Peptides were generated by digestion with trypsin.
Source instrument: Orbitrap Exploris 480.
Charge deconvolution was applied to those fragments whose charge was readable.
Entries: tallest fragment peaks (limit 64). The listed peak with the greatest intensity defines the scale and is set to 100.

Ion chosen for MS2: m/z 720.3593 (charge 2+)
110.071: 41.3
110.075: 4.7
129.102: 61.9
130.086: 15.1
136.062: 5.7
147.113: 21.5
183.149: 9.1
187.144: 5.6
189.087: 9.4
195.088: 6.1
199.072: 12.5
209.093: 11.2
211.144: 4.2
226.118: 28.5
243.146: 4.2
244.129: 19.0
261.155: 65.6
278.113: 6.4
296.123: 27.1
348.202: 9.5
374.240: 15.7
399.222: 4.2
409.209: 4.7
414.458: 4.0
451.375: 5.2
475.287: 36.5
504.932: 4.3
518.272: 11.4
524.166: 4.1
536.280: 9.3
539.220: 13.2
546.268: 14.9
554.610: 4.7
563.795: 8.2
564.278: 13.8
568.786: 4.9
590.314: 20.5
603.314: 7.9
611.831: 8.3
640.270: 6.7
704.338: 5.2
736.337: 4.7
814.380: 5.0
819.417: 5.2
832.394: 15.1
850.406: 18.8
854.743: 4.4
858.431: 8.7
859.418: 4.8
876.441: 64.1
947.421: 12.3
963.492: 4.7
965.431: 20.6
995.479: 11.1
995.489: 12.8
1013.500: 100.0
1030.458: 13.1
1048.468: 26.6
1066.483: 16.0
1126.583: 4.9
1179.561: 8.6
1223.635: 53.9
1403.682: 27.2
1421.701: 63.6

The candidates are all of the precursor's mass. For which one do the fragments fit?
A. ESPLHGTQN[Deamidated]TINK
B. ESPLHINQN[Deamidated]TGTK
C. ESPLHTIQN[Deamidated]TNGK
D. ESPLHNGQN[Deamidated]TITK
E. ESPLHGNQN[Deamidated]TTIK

The answer is A.

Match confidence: 99%
Marked peaks:
- y1, 147.113
- y2, 261.155
- y3, 374.240
- y4, 475.287
- y5, 590.314
- y7, 819.417
- y8, 876.441
- y9, 1013.500
- y10, 1126.583
- y10(2+), 563.795
- y11, 1223.635
- b5, 564.278
- b8, 850.406
- b9, 965.431
- b10, 1066.483
- b11, 1179.561
- y1-H2O, 129.102
- y1-NH3, 130.086
- y2-H2O, 243.146
- y2-NH3, 244.129
- y8-H2O, 858.431
- y8-NH3, 859.418
- y9-H2O, 995.489
- y11-H2O(2+), 603.314
- b2-H2O, 199.072
- b3-H2O, 296.123
- b4-H2O, 409.209
- b5-H2O, 546.268
- b7-H2O, 704.338
- b8-H2O, 832.394
- b9-H2O, 947.421
- b10-H2O, 1048.468
- a2, 189.087
- a5, 536.280
- int. PL-CO, 183.149
- int. HG, 195.088
- int. PL, 211.144
- int. PLH, 348.202
- imm. H, 110.071